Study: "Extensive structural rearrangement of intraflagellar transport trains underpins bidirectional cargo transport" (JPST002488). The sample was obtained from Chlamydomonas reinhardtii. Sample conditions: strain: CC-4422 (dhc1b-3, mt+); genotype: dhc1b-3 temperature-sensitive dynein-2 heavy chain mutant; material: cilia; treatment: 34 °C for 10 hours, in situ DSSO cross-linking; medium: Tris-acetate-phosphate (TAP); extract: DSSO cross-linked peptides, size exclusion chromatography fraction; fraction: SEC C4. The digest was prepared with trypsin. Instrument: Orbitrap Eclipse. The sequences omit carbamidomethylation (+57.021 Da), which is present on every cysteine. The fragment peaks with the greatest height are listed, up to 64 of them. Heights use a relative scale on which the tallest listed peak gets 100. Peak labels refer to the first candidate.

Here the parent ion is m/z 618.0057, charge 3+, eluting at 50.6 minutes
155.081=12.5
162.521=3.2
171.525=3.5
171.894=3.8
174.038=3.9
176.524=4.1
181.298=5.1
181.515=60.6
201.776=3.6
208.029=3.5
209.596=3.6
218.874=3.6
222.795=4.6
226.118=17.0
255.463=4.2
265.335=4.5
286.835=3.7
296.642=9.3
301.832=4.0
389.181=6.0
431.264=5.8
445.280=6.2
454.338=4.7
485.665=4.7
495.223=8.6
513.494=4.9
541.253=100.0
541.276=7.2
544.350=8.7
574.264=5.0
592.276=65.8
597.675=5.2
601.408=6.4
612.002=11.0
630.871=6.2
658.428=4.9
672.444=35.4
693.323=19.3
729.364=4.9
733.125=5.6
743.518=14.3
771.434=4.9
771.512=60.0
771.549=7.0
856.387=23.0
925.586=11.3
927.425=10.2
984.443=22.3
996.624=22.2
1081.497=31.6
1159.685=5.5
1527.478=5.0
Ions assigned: int(PG) = 155.081, int(PGA) = 226.118, y5(2+) = 296.642, int(PGAY) = 389.181, int(LFAV) = 431.264, int(LLFA) = 445.280, b4 = 454.338, y4 = 495.223, y10(2+) = 541.253, y5-H2O = 574.264, y5 = 592.276, b5 = 601.408, p-H2O(3+) = 612.002, b12(2+) = 630.871, b6 = 672.444, y6 = 693.323, a7 = 743.518, b7 = 771.512, y7 = 856.387, b9 = 925.586, y8 = 927.425, y9 = 984.443, b10 = 996.624, y10 = 1081.497, b11 = 1159.685
Peptide call: KVLLFAVPGAYTPTCSK
Reliability: 99%
Not ruled out: none found
Modifications: only the fixed ones
Chemical formula: C86H138N20O23S
Precursor error: -0.6 ppm
Matched intensity: 74%
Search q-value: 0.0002
Source protein: Glutaredoxin-dependent peroxiredoxin (CHLRE_10g449550v5, A8HZQ4)
Organism: Chlamydomonas reinhardtii
Residues the ladder does not order: K1-L4, T14-K17